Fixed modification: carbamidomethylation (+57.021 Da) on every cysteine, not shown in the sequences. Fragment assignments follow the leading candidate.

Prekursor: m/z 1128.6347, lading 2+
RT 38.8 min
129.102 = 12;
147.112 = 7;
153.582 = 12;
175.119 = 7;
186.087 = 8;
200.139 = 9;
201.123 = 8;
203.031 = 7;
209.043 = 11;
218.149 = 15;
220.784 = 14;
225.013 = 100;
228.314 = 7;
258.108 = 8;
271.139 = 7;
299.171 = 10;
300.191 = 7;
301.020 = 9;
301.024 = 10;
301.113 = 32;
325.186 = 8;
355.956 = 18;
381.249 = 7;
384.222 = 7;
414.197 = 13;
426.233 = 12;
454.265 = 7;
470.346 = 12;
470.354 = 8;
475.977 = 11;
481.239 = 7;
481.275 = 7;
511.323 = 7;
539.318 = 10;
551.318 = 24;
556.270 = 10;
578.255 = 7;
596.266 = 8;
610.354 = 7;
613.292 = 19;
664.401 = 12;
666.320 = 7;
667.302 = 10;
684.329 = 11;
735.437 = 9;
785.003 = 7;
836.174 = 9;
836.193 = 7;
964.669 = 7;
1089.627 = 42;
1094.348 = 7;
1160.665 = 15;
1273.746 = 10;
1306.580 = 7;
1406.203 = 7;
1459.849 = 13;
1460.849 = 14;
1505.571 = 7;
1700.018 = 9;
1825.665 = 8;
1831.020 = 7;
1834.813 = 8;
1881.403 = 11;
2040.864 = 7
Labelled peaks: 147.112 -> y1 +K; 218.149 -> y2 +A; 551.318 -> y5 +LGY; 664.401 -> y6 +I; 735.437 -> y7 +A; 1089.627 -> y11; 1160.665 -> y12 +A; 1273.746 -> y13 +L; 1459.849 -> y15 +SV; 301.113 -> b3 +DAN; 414.197 -> b4 +I; 556.270 -> b6 +AA; 613.292 -> b7 +G; 684.329 -> b8 +A; 129.102 -> y1-18; 200.139 -> y2-18; 201.123 -> y2-17; 596.266 -> b7-17; 666.320 -> b8-18; 667.302 -> b8-17; 271.139 -> int(AAGA); 299.171 -> int(ANI); 300.191 -> int(ISV); 325.186 -> int(APVG); 381.249 -> int(VLAP); 426.233 -> int(PVGTA); 539.318 -> int(PVGTAI); 1460.849 -> y15 iso1
Sequences that fit:
1. DANIAAGAISVLAPVGTAILGYAK, almost certain, 99%
Modifications: none
Formula: C102H170N26O31
Theoretical neutral mass: 2255.2525 Da
Intensity explained: 47%
Backbone bonds with an ion: 14 of 23
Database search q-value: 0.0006
Stretches of unproven order: D1-N3, S10-V11, P14-T17, L20-Y22

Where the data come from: The study covers Candidatus Kuenenia stuttgartensis and Candidatus Brocadia sapporoensis. Experimental condition: material: enrichment culture biomass. The protease here was trypsin. MS instrument: Q Exactive | fragmentation: HCD.